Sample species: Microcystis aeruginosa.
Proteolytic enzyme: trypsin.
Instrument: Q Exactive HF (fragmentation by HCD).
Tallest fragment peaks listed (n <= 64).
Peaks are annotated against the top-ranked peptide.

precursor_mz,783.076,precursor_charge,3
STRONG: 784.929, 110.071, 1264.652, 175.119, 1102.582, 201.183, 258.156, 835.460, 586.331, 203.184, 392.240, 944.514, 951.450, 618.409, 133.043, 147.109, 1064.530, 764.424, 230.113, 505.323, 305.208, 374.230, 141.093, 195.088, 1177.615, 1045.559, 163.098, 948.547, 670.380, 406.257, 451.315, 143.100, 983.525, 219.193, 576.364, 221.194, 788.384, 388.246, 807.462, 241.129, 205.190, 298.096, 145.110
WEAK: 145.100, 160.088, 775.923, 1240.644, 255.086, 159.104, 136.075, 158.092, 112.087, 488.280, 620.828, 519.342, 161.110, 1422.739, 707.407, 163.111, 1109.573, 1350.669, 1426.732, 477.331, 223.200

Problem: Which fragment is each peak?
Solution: 175.12 is y1, 488.28 is y4, 944.51 is y10, 1045.56 is y11, 1102.58 is y12, 406.26 is b1, 519.34 is b2, 576.36 is b3, 707.41 is b4, 764.42 is b5, 835.46 is b6, 948.55 is b7, 158.09 is y1-NH3, 807.46 is a6, 230.11 is internal-GTA, 110.07 is immonium H, 112.09 is immonium R-NH3, 133.04 is immonium C(cam)

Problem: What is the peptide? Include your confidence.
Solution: (itraq8)-TLGMGAIC(cam)HGTGGGTAIAIER (confidence 99%)